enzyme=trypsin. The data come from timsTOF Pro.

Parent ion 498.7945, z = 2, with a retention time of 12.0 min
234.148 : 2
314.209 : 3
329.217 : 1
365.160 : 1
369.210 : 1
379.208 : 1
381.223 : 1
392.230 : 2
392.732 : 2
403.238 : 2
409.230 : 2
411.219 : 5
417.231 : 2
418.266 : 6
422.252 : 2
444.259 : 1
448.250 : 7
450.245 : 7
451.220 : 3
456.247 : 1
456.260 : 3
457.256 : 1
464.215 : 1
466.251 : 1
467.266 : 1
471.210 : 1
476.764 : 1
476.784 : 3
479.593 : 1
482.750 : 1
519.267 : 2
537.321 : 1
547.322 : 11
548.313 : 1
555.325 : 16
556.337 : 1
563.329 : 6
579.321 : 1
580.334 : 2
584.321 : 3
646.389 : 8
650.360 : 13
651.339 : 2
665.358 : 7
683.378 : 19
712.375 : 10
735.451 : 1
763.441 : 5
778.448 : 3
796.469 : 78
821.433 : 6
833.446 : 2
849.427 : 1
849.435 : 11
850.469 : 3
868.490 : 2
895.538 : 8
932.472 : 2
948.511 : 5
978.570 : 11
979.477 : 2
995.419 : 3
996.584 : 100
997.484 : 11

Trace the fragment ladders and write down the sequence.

Precursor m/z 498.7945, charge 2+, neutral mass 995.574 Da.

y ladder, starting at 19.018 for water plus a proton, read from the C-terminus:
y2 234.148: +215.130 = a gap consistent with K + S
y4 418.266: +184.118 = a gap consistent with A + L/I
y5 555.325: +137.059 = H
y6 683.378: +128.053 = Q
y7 796.469: +113.091 = L/I
y8 895.538: +99.069 = V
From the end of the y ladder to the whole peptide (MH+): 101.04 = T

b ions: N-terminus first, starting mass one proton (1.007):
b? 314.209: +313.202 = an unread stretch
b? 579.321: +265.112 = a gap consistent with H + Q
b? 650.360: +71.039 = A
b? 763.441: +113.081 = L/I
b? 850.469: +87.028 = S
How far from the last b ion to MH+ minus water? 128.10 = K

Peptide matched to the spectrum: TVLQHAISK, computed mass 995.576 Da. The steps do not tell L from I, so the letters chosen there are not shown by the ladders.

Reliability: 99%
Fragment assignments:
m/z 996.584: parent
m/z 796.469: y7
m/z 683.378: y6
m/z 555.325: y5
m/z 650.360: b6
m/z 895.538: y8
m/z 450.245: int LQHA
m/z 418.266: y4
m/z 763.441: b7
m/z 778.448: y7-H2O
m/z 314.209: b3
m/z 850.469: b8
m/z 234.148: y2
m/z 417.231: b8-NH3²⁺
m/z 833.446: b8-NH3
m/z 379.208: int LQH
m/z 329.217: y3-H2O
m/z 579.321: b5
m/z 537.321: y5-H2O
m/z 735.451: a7
Likely co-fragmented peptide: RLAQDGAHVVVSSR/3 at m/z 498.94, with y4 448.250, y5 547.322, y6 646.389, b7 712.375, b8 849.435